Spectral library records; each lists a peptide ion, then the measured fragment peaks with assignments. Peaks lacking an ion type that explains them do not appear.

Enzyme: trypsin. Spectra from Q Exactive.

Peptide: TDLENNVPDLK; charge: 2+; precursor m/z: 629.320
129.102 : 47 <y1-H2O>;
130.086 : 11 <y1-NH3>;
147.113 : 19 <y1>;
185.092 : 5 <PD-CO internal>;
189.087 : 21 <a2>;
197.128 : 4 <VP internal>;
199.072 : 4 <b2-H2O>;
201.123 : 35 <DL-CO internal>;
213.087 : 31 <PD internal>;
215.139 : 13 <LE-CO internal>;
217.082 : 47 <b2>;
226.082 : 5 <EN-H2O internal>;
229.093 : 14 <NN internal>;
229.118 : 14 <DL internal>;
242.186 : 9 <y2-H2O>;
243.133 : 12 <LE internal>;
244.093 : 9 <EN internal>;
260.197 : 65 <y2>;
312.158 : 6 <b3-H2O>;
326.171 : 21 <PDL internal>;
330.168 : 9 <b3>;
375.224 : 9 <y3>;
454.268 : 10 <y4-H2O>;
457.206 : 4 <ENNV internal>;
472.277 : 100 <y4>;
571.348 : 10 <y5>;
782.405 : 4 <y7-NH3>;
799.432 : 13 <y7>;
911.451 : 4 <y8-NH3>;
928.476 : 8 <y8>
Estimated probability: 0.99

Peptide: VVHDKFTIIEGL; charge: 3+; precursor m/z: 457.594
120.081 : 76 <imm F>;
132.102 : 100 <y1>;
171.113 : 13 <y2-H2O>;
171.149 : 45 <a2>;
189.123 : 58 <y2>;
199.146 : 9 <b2>;
336.203 : 36 <b3>;
381.187 : 10 <HDK internal>;
451.229 : 25 <b4>;
579.324 : 10 <b5>;
708.377 : 13 <b6-H2O>;
809.433 : 19 <b7-H2O>;
922.517 : 10 <b8-H2O>;
940.524 : 9 <b8>
Estimated probability: 0.99

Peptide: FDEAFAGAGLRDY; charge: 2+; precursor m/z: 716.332
120.081 : 100 <imm F>;
235.107 : 27 <a2>;
263.102 : 57 <b2>;
316.115 : 23 <DEA internal>;
392.143 : 22 <b3>;
623.311 : 18 <y5>;
751.367 : 53 <y7>;
822.410 : 93 <y8>;
969.475 : 52 <y9>;
1040.511 : 21 <y10>;
1169.554 : 17 <y11>
Estimated probability: 0.99

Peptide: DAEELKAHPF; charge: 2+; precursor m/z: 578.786
120.081 : 100 <imm F>;
159.077 : 53 <a2>;
187.071 : 38 <b2>;
263.139 : 98 <y2>;
316.113 : 18 <b3>;
337.197 : 13 <KAH internal>;
445.155 : 14 <b4>;
450.279 : 10 <LKAH internal>;
599.330 : 10 <y5>;
739.366 : 9 <b7-H2O>;
757.374 : 10 <b7>
Estimated probability: 0.99

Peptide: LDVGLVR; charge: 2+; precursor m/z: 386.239
158.091 : 4 <y1-NH3>;
175.119 : 35 <y1>;
201.124 : 47 <a2>;
229.118 : 29 <b2>;
257.160 : 18 <y2-NH3>;
270.181 : 14 <VGL internal>;
272.125 : 4 <DVG internal>;
274.186 : 6 <y2>;
427.264 : 5 <y4-NH3>;
444.292 : 81 <y4>;
543.361 : 100 <y5>;
658.387 : 68 <y6>
Estimated probability: 0.99